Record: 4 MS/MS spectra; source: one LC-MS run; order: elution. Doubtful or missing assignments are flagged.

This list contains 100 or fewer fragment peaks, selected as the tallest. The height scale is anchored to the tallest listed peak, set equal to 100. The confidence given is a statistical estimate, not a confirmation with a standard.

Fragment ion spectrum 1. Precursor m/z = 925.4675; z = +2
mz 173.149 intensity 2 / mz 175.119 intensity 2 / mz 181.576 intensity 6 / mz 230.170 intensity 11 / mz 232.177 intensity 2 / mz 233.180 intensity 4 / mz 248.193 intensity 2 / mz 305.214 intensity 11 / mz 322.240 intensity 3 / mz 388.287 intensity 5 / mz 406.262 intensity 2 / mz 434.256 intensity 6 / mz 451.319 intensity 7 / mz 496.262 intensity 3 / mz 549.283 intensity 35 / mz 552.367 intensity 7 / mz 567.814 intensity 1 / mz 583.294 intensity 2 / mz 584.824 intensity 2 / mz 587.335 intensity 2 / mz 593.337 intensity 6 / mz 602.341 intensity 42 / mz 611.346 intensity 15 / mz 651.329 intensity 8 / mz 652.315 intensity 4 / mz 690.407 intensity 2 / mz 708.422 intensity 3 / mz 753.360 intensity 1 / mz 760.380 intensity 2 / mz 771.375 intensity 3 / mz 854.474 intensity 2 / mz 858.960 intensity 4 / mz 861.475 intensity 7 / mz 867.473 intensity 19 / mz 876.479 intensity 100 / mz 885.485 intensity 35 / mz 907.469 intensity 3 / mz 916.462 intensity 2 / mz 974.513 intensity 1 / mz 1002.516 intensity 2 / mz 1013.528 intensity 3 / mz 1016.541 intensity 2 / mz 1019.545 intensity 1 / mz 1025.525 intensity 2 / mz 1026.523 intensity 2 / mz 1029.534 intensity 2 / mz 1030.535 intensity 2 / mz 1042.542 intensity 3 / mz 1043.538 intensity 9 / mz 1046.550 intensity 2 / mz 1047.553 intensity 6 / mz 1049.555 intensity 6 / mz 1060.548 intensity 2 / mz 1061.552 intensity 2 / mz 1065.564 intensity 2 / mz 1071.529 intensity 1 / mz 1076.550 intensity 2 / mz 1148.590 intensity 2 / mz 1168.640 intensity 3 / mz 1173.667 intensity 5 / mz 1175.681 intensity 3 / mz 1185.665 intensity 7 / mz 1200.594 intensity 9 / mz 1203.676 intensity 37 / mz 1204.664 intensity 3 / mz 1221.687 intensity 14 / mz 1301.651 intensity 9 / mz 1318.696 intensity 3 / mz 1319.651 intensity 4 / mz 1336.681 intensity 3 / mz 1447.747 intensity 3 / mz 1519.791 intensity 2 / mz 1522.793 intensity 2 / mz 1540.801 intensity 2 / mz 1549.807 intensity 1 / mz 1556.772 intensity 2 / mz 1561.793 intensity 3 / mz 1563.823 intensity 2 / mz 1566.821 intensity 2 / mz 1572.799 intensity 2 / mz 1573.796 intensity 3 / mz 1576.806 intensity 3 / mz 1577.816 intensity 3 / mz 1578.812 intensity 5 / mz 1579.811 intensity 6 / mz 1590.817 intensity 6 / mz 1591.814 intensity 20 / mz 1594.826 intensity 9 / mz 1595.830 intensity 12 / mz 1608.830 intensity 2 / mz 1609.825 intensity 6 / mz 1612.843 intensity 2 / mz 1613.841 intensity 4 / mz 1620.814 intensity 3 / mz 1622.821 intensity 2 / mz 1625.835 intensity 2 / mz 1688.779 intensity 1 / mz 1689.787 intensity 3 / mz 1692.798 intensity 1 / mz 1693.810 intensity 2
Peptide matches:
1. [+304.2071]-EDPNQRSS[+79.9663]TK[+304.2071] (55%)
2. [+304.2071]-EDPNQRS[+79.9663]STK[+304.2071] (40%)
Measured neutral mass: 1848.920 Da
Fragment annotation for the first candidate: tag ion (305.21), a(1) (406.26), b(1) (434.26), y(1) (451.32), internal PNQR (496.26), b(2) (549.28), y(2) (552.37), internal PNQRS (583.29), y(8)-H3PO4++ (602.34), y(8)++ (651.33), y(4)-H3PO4 (708.42), b(4) (760.38), parent-H3PO4++ (876.48), parent-H2O++ (916.46), b(6)-H2O (1026.52), b(8)-H3PO4 (1200.59), y(8)-H3PO4 (1203.68), y(8) (1301.65), y(9)-H3PO4 (1318.70)

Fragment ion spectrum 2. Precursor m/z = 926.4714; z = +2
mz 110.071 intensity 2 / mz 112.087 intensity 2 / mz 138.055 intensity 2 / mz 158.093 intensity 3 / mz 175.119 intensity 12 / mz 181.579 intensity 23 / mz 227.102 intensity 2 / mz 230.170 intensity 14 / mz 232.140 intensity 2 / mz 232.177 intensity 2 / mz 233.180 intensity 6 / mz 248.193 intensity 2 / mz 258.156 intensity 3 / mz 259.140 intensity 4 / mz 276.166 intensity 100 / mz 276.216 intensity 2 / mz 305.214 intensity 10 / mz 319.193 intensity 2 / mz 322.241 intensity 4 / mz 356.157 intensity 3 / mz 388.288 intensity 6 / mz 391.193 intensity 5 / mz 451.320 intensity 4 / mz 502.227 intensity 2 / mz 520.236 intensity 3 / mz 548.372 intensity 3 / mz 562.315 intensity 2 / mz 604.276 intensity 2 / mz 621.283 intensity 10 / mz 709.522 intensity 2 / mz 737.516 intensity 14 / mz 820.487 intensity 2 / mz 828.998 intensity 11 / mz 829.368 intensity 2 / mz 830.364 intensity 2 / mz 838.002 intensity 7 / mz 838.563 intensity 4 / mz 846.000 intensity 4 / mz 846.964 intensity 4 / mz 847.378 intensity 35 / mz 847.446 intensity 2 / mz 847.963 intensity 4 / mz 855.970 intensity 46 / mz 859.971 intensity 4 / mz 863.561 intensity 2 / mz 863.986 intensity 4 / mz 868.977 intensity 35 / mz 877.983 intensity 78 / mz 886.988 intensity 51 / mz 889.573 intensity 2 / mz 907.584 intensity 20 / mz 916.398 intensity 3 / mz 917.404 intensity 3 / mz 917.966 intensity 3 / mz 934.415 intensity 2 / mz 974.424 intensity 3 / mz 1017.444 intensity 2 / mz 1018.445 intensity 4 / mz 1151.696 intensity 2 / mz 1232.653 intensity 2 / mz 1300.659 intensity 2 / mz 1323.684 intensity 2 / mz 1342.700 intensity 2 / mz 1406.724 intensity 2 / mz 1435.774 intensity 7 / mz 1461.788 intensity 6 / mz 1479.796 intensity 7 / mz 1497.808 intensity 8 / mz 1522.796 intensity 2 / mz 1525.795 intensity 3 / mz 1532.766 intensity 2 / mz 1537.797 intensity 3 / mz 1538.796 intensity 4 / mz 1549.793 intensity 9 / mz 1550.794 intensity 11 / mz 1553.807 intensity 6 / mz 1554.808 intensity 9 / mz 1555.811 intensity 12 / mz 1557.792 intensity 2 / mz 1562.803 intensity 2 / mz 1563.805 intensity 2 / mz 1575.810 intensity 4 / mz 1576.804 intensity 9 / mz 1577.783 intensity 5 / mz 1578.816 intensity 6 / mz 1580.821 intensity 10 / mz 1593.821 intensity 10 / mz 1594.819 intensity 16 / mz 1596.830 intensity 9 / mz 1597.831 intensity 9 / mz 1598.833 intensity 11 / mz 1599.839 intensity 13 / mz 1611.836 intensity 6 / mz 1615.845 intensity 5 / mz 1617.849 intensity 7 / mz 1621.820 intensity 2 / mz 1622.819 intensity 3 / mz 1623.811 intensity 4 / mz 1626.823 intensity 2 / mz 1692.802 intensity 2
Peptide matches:
1. [+304.2071]-K[+304.2071]TS[+79.9663]PETEDTR (99%)
Calculated monoisotopic mass: 1850.9272 Da | Bond coverage: 8 of 9 | Measured neutral mass: 1850.928 Da | Order not shown by the fragments: P4-E5
Fragment annotation: immonium R-NH3 (112.09), y(1)-NH3 (158.09), y(1) (175.12), y(2)-H2O (258.16), y(2)-NH3 (259.14), y(2) (276.17), tag ion (305.21), y(3) (391.19), y(4)-H2O (502.23), y(4) (520.24), y(5) (621.28), a(1) (709.52), b(1) (737.52), y(7)-H2O (829.37), b(2) (838.56), y(7) (847.38), b(3)-H3PO4 (907.58), y(8)-H3PO4 (916.40), y(8)-H3PO4 13C (917.40), y(9)-H3PO4 (1017.44)

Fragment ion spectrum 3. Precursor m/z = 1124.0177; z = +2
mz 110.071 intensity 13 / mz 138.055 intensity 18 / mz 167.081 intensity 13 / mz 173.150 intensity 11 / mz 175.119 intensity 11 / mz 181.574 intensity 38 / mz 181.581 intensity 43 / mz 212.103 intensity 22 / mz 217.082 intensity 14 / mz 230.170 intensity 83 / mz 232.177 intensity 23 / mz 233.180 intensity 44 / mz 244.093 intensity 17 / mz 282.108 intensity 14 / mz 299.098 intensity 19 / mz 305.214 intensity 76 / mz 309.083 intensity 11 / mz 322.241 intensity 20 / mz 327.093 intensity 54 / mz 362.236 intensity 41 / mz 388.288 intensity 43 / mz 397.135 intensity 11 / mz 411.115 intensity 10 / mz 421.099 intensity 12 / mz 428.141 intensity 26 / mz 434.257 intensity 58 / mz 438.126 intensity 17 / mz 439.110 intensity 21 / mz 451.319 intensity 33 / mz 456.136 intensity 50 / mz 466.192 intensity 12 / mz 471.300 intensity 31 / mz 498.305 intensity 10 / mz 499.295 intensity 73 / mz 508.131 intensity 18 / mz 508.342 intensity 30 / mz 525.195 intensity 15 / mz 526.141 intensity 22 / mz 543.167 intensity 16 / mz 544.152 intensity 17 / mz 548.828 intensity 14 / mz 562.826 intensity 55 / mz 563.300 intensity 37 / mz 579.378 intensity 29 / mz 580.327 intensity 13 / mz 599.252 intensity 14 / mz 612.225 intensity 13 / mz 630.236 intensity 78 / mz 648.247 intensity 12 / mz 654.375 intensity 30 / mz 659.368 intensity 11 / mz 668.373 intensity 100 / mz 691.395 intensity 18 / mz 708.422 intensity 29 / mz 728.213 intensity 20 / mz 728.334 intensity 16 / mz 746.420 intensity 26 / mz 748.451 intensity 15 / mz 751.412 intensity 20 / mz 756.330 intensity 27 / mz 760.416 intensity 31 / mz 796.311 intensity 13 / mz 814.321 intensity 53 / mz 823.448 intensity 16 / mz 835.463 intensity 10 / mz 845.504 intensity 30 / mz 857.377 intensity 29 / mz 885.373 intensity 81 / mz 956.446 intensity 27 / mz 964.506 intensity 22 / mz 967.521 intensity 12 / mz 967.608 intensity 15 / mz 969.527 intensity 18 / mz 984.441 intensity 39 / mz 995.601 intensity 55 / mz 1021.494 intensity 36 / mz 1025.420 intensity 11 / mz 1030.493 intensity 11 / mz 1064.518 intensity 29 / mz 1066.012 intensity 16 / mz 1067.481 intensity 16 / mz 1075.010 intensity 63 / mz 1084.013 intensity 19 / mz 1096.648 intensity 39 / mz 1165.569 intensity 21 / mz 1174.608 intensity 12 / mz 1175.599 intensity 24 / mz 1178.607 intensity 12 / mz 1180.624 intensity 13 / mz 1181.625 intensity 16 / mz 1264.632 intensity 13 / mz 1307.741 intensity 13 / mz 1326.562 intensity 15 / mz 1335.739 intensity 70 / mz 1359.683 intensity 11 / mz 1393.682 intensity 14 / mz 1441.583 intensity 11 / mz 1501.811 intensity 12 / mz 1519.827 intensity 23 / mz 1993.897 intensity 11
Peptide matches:
1. [+304.2071]-EEK[+304.2071]EPNPSPS[+79.9663]DNES (65%)
2. [+304.2071]-EEK[+304.2071]EPNPSPSDNES[+79.9663] (25%)
Measured neutral mass: 2246.021 Da
Fragment annotation for the first candidate: y(2)-H2O (217.08), tag ion (305.21), b(1) (434.26), b(2) (563.30), y(6)-H3PO4 (630.24), internal EK[+304.2071]E (691.40), y(6) (728.21), b(8)-H2O++ (751.41), b(8)++ (760.42), y(8)-H3PO4 (814.32), a(3) (967.61), b(3) (995.60), y(10)-H3PO4 (1025.42), a(6) (1307.74), b(6) (1335.74), b(8)-H2O (1501.81), b(8) (1519.83)

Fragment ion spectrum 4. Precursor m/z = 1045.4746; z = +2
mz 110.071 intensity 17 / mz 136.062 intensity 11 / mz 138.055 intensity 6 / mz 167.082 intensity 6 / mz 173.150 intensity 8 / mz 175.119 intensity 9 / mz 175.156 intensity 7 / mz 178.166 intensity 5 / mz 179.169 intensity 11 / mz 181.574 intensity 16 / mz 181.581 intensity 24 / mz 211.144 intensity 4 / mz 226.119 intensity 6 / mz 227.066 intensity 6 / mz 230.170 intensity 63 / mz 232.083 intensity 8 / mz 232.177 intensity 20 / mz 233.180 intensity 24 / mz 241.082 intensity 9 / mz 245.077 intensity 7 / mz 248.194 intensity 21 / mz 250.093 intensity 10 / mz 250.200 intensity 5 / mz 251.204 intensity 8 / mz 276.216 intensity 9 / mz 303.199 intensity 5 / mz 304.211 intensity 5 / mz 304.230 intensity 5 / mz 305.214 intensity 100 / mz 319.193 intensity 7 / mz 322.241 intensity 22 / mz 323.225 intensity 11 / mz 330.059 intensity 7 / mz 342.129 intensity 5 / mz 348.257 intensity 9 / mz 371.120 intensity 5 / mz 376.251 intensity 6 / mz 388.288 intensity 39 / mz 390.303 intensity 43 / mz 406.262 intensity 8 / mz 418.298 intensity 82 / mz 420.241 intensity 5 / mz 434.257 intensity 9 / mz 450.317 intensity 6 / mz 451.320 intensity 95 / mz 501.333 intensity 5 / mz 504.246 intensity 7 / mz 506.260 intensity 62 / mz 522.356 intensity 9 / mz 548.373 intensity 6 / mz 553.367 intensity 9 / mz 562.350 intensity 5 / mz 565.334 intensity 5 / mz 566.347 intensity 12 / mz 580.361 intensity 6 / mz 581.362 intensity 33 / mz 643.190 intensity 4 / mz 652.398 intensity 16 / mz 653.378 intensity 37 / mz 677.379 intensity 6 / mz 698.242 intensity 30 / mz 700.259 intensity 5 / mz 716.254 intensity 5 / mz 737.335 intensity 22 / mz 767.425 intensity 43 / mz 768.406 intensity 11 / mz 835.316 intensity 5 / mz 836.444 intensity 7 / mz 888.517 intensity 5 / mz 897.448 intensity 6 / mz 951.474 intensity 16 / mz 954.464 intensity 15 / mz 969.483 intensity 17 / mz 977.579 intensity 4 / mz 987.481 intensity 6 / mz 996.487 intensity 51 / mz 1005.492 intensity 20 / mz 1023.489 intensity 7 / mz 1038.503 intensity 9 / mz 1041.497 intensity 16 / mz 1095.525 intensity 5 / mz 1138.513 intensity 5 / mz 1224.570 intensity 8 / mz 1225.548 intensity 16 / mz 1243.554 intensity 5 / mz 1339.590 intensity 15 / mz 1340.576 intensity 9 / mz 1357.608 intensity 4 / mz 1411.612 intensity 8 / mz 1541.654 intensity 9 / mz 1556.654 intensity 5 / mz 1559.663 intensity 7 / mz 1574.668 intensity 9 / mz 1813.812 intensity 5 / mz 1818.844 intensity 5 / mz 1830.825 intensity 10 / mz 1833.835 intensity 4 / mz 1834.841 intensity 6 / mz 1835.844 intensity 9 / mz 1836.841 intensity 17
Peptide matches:
1. [+304.2071]-LYADSDS[+79.9663]GEDSDK[+304.2071] (80%)
2. [+304.2071]-LYADS[+79.9663]DSGEDSDK[+304.2071] (20%)
Measured neutral mass: 2088.935 Da
Fragment annotation for the first candidate: internal ED-H2O (227.07), internal ED (245.08), tag ion (305.21), a(1) (390.30), b(1) (418.30), y(1) (451.32), a(2) (553.37), y(2) (566.35), b(2) (581.36), b(3) (652.40), y(3) (653.38), b(4) (767.43), y(4) (768.41), b(5)-H2O (836.44), y(5) (897.45), b(6)-H2O (951.47), y(6) (954.46), b(6) (969.48), parent-H3PO4++ (996.49), y(7)-H3PO4 (1023.49), b(7)-H3PO4 (1038.50), b(8)-H3PO4 (1095.53), y(8)-H3PO4 (1138.51), b(9)-H3PO4 (1224.57), y(9)-H3PO4 (1225.55), b(10)-H3PO4 (1339.59), y(10)-H3PO4 (1340.58), y(11)-H3PO4 (1411.61), b(12)-H3PO4 (1541.65), y(12)-H3PO4 (1574.67)

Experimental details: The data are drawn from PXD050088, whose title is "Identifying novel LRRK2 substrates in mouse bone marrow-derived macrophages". This one is from Mus musculus. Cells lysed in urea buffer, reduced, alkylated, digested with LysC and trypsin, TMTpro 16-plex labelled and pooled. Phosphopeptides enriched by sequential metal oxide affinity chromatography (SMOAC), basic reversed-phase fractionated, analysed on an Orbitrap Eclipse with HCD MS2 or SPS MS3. Recorded for this sample: material: bone marrow-derived macrophages. The proteins were cleaved with trypsin. Measured on Orbitrap Eclipse (HCD).